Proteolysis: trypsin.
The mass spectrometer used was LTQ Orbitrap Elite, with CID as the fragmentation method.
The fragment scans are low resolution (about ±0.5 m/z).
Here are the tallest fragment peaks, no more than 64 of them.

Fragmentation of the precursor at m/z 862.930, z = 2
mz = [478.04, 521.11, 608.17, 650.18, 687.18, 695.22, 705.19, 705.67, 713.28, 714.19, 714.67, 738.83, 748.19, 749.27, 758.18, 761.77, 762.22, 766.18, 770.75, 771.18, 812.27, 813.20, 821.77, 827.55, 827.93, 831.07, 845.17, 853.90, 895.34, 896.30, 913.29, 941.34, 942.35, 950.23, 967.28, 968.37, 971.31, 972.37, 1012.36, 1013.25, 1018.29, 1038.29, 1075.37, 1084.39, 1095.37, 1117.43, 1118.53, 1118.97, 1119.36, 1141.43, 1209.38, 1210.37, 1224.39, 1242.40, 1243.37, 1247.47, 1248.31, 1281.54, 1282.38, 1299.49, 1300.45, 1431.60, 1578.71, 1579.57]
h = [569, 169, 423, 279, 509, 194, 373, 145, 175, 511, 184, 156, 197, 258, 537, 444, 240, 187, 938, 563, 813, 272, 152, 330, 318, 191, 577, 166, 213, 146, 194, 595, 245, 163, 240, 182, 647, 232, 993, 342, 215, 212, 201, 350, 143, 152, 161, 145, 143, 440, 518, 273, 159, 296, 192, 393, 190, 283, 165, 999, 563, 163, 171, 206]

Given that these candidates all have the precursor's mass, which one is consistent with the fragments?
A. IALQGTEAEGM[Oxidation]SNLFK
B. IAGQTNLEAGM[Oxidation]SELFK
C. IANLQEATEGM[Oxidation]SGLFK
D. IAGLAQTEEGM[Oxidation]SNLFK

Candidate A, IALQGTEAEGM[Oxidation]SNLFK.

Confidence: near certain
Peak identities:
ion	m/z
y4	521.11
y5	608.17
y12++	650.18
b7-H2O	695.22
b7	713.28
y13++	714.19
y14++	770.75
y7	812.27
y7 13C	813.20
prec-H2O++	853.90
b9-H2O	895.34
b9	913.29
y8	941.34
y8 13C	942.35
y9	1012.36
y9 13C	1013.25
b11	1117.43
y10	1141.43
y11	1242.40
y11 13C	1243.37
y12	1299.49
y12 13C	1300.45
b14	1431.60
b15	1578.71
b15 13C	1579.57